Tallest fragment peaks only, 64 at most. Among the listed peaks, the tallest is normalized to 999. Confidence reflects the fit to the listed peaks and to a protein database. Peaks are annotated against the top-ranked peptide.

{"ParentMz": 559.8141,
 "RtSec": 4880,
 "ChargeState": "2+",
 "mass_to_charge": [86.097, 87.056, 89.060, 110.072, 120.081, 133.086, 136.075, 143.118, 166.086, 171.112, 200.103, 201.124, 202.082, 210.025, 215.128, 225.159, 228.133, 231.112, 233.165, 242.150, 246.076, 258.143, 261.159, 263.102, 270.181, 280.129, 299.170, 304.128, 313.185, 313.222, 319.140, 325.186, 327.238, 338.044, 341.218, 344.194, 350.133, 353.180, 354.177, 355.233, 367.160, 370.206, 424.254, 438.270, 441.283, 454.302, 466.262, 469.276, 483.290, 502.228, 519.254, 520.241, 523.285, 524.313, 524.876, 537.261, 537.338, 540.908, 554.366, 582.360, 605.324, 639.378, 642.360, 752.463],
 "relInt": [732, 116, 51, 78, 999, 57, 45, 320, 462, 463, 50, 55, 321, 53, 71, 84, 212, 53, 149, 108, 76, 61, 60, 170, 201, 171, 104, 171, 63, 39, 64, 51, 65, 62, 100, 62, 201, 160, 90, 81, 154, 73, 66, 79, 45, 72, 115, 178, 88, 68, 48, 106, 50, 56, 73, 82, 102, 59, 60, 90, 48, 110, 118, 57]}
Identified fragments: 86.097 [immonium L/I] | 87.056 [immonium N] | 120.081 [immonium F] | 143.118 [a2] | 166.086 [y1] | 171.112 [b2] | 200.103 [int QA] | 201.124 [int LS] | 202.082 [int SN] | 228.133 [int VQ] | 242.150 [int ALG] | 258.143 [int GLS] | 263.102 [y2-NH3] | 270.181 [b3] | 280.129 [y2] | 299.170 [int VQA] | 313.185 [int QAL] | 341.218 [int LVQ] | 350.133 [y3-NH3] | 355.233 [int ALGL] | 367.160 [y3] | 370.206 [int QALG] | 441.283 [a5] | 469.276 [b5] | 519.254 [y5-H2O] | 520.241 [y5-NH3] | 537.261 [y5] | 554.366 [a6] | 582.360 [b6] | 639.378 [b7] | 752.463 [b8]
Match: GLVQALGLSNF
Certainty: very high, 99%
Also possible: none
Modified residues: none
Mass error: +0.4 ppm
Matched intensity: 70%
Backbone bonds with an ion: 8 of 10
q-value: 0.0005
Stretches of unproven order: G1-L2, Q4-A5

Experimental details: The specimen is from Homo sapiens. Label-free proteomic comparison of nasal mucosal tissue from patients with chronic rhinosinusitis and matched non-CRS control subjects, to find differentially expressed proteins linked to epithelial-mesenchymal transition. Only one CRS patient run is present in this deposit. Recorded for this sample: material: nasal mucosa tissue; clinical group: chronic rhinosinusitis. The protease used was trypsin. MS2 spectra: HCD, acquired on Q Exactive HF.